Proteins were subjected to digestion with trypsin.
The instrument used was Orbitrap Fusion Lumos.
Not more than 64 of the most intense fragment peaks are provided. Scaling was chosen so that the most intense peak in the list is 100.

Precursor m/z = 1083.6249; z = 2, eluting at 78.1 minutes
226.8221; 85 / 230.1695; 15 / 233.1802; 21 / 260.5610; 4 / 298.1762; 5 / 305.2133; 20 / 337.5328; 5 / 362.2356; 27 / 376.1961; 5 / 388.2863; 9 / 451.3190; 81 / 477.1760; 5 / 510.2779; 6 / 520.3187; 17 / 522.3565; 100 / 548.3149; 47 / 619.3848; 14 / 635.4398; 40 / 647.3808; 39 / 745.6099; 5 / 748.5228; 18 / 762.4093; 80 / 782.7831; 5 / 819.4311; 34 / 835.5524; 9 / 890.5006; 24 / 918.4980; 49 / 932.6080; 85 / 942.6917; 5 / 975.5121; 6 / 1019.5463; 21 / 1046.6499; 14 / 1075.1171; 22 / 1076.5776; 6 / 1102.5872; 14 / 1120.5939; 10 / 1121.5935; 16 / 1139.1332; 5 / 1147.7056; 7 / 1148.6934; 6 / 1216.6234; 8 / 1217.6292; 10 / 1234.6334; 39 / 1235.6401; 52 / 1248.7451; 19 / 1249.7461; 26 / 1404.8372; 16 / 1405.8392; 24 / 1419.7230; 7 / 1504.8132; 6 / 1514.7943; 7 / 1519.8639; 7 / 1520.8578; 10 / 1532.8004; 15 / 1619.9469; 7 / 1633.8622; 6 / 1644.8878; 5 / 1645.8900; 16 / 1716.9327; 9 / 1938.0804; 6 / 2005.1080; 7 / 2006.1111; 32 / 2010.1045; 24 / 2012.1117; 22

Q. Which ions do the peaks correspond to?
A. 451.3190: y1, 522.3565: y2, 635.4398: y3, 748.5228: y4, 835.5524: y5, 932.6080: y6, 1046.6499: y7, 1147.7056: y8, 1248.7451: y9, 1404.8372: y11, 1519.8639: y12, 362.2356: b1, 548.3149: b2, 647.3808: b3, 762.4093: b4, 819.4311: b5, 918.4980: b6, 1019.5463: b7, 1120.5939: b8, 1234.6334: b9, 1644.8878: b13, 1102.5872: b8-H2O, 1216.6234: b9-H2O, 520.3187: a2, 619.3848: a3, 890.5006: a6, 1075.1171: parent-NH3++, 298.1762: internal PSL, 305.2133: tag ion, 1217.6292: b9-H2O iso1, 1235.6401: b9 iso1, 1249.7461: y9 iso1, 1405.8392: y11 iso1, 1520.8578: y12 iso1

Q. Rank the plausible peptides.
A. (+304.21)-GWVDGVTTNPSLIAK(+304.21)
Confidence: very strong, 99%